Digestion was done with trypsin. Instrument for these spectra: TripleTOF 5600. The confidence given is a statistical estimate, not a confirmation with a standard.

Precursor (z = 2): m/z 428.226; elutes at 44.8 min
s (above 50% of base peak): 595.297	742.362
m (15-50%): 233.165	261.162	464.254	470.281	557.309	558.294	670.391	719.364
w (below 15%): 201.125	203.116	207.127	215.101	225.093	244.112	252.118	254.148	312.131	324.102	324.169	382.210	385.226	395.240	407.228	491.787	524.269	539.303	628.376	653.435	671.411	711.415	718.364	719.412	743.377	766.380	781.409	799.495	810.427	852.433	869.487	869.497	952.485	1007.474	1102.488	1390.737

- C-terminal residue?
  Lysine, written K.

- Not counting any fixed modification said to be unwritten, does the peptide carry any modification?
  No, nothing to report.

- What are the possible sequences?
  IFMGPYK (prob. 95%)

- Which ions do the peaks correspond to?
  407.228 is y3, 464.254 is y4, 595.297 is y5, 742.362 is y6, 261.162 is b2, 233.165 is a2

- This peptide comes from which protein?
  protein O-GlcNAcase (ogal, A0A8K9V0W0), residues 247 to 253; the same sequence is also encoded elsewhere (other genes: 1).

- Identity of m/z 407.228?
  The signal at m/z 407.228 corresponds to y3, namely the last 3 residues (PYK), charge 1+.

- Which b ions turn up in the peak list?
  b2.

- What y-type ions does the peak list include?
  y3, y4, y5 and y6.